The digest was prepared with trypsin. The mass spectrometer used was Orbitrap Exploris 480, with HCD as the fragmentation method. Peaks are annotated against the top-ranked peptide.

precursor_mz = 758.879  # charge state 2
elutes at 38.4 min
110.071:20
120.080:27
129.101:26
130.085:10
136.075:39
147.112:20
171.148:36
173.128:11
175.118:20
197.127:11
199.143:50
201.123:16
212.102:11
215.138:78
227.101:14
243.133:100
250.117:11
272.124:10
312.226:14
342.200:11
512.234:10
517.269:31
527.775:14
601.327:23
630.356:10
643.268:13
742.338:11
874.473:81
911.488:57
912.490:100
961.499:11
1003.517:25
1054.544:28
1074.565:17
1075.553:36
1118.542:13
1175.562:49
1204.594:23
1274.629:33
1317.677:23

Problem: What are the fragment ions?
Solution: [(175.118, "y1"), (517.269, "y5"), (630.356, "y6"), (874.473, "y8"), (1003.517, "y9"), (1118.542, "y10"), (1175.562, "y11"), (1274.629, "y12"), (243.133, "b2"), (342.200, "b3"), (215.138, "a2"), (227.101, "EP internal"), (272.124, "VGD internal"), (120.080, "F immonium")]

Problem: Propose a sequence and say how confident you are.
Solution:
* IEVGDEPFIGEVGR	0.90

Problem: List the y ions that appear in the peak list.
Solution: y1, y5, y6, y8, y9, y10, y11 and y12.